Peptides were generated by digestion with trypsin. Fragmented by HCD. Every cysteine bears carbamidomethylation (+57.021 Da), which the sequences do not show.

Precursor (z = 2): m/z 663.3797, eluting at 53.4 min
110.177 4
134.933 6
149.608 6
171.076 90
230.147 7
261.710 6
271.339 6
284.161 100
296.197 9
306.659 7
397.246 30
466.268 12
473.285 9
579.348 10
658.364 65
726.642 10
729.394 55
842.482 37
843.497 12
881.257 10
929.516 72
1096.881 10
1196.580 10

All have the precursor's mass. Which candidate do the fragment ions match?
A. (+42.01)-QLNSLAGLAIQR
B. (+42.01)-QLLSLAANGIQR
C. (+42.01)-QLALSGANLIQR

(+42.01)-QLLSLAANGIQR, listed as B.

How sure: 0.99
Peak annotations:
171.076: b1
284.161: b2
397.246: b3
466.268: b4-H2O
473.285: y4
579.348: b5-H2O
658.364: y6
729.394: y7
842.482: y8
929.516: y9